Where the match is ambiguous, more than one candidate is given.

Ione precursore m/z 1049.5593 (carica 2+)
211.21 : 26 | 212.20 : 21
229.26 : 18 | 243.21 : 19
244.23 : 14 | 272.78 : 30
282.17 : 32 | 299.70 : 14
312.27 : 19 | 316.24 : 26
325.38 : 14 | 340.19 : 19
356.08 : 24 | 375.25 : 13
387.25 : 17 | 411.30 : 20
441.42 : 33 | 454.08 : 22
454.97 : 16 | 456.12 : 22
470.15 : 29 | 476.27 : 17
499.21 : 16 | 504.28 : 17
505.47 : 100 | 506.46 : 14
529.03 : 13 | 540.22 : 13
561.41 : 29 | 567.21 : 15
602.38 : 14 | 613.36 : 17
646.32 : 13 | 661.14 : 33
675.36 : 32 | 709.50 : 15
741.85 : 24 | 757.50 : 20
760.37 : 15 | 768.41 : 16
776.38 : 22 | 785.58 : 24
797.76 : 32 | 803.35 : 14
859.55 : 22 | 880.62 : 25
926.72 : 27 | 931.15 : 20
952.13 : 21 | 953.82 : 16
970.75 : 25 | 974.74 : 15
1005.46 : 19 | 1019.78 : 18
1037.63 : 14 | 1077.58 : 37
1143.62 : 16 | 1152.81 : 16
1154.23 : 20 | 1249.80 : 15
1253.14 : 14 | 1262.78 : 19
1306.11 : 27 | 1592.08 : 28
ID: IPALIESGELESAIGLPM(ox)NK [90%]
Mods: oxidation on M18
Chemical formula: C92H156N22O31S
Monoisotopic mass: 2097.1028 Da
Precursor error: +0.6 ppm
Share of listed intensity explained: 19%
Bond coverage: 6 of 19
Measured neutral mass: 2097.104 Da
Stretches of unproven order: I1-P2, L4-E11, A13-I14, G15-L16, P17-K20
Interpreted peaks: 505.47 = y4, 675.36 = y6, 282.17 = b3, 211.21 = b2, 859.55 = y8, 243.21 = y2-18, 1152.81 = b11, 506.46 = y4 13C

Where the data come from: Protease used: trypsin. Fragmentation used: HCD. Fragment m/z values are accurate only to about 0.5.